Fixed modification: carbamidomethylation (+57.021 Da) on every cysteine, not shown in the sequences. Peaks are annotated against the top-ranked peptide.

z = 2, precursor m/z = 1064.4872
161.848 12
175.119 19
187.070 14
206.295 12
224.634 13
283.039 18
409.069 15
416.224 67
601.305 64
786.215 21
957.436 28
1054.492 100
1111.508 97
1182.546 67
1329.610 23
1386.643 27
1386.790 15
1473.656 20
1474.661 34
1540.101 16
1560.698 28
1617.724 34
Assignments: y1 +R at 175.119, y4 +P(ox)GA at 416.224, y6 +GQ at 601.305, y10 at 957.436, y11 +P at 1054.492, y12 +G at 1111.508, y13 +A at 1182.546, y14 +F at 1329.610, y15 +G at 1386.643, y16 +S at 1473.656, y17 +S at 1560.698, y18 +G at 1617.724, b2 +GE at 187.070, y16 13C at 1474.661
Shortlist:
* GEVGPAGSSGFAGPP(ox)GADGQP(ox)GAR - likely, 70%
* something unlisted - unlikely, 30%
Observed mass: 2126.960 Da

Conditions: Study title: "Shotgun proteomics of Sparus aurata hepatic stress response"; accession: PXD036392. Biological source: Sparus aurata. The peptides come from proteins digested with trypsin. Which instrument? Q Exactive.